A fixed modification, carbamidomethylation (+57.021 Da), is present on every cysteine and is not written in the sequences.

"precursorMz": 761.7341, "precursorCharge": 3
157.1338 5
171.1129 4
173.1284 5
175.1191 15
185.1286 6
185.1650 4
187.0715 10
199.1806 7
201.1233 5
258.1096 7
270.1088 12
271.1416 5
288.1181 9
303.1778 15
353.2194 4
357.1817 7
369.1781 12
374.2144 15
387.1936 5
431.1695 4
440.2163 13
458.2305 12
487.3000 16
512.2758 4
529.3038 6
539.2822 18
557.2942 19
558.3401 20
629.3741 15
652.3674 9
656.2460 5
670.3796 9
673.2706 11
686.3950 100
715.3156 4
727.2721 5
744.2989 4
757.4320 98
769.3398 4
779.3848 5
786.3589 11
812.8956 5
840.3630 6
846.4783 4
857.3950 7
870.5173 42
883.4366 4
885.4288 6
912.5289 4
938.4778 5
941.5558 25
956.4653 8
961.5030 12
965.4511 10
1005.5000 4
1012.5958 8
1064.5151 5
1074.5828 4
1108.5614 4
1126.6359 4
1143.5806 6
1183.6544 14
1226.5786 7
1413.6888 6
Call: GETVAVIGCGGVGNAAIAGAAIAGAR
Posterior probability: 99%
Other contenders: nothing close
Molecular formula: C95H163N31O32S | Precursor mass error: +0.2 ppm | Share of listed intensity explained: 73% | Bond coverage: 18 of 25 | Protein's organism: Frankia alni | Neutral mass: 2282.180 Da | Order not fixed by the main ion series: G1-E2, V4-A5, G8-V12, G24-A25
Fragment annotation:
157.1338 5 = AI-CO internal
171.1129 4 = VA internal
173.1284 5 = TV-CO internal
175.1191 15 = y1
185.1286 6 = AI internal
185.1650 4 = unassigned
187.0715 10 = b2
199.1806 7 = unassigned
201.1233 5 = TV internal
258.1096 7 = unassigned
270.1088 12 = b3-H2O
271.1416 5 = VGN internal
288.1181 9 = b3
303.1778 15 = y3
353.2194 4 = unassigned
357.1817 7 = unassigned
369.1781 12 = b4-H2O
374.2144 15 = y4
387.1936 5 = unassigned
431.1695 4 = unassigned
440.2163 13 = b5-H2O
458.2305 12 = b5
487.3000 16 = y5
512.2758 4 = unassigned
529.3038 6 = unassigned
539.2822 18 = b6-H2O
557.2942 19 = b6
558.3401 20 = y6
629.3741 15 = y7
652.3674 9 = b7-H2O
656.2460 5 = unassigned
670.3796 9 = b7
673.2706 11 = unassigned
686.3950 100 = y8
715.3156 4 = unassigned
727.2721 5 = unassigned
744.2989 4 = unassigned
757.4320 98 = y9
769.3398 4 = unassigned
779.3848 5 = unassigned
786.3589 11 = unassigned
812.8956 5 = unassigned
840.3630 6 = unassigned
846.4783 4 = unassigned
857.3950 7 = unassigned
870.5173 42 = y10
883.4366 4 = unassigned
885.4288 6 = unassigned
912.5289 4 = unassigned
938.4778 5 = unassigned
941.5558 25 = y11
956.4653 8 = unassigned
961.5030 12 = unassigned
965.4511 10 = unassigned
1005.5000 4 = unassigned
1012.5958 8 = y12
1064.5151 5 = unassigned
1074.5828 4 = unassigned
1108.5614 4 = unassigned
1126.6359 4 = y13
1143.5806 6 = unassigned
1183.6544 14 = y14
1226.5786 7 = unassigned
1413.6888 6 = b16
Likely co-fragmented peptide: IITHPNFNGNTLDNDIMLIK [z=3] - y7 846.4783, y8 961.5030, y9 1074.5828, b10 1108.5614

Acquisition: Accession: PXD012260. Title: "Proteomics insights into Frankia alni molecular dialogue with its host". The sample was sourced from Frankia alni ACN14a. Sample details: strain: ACN14a. Protein cleavage by trypsin. Analysis was carried out on Q Exactive.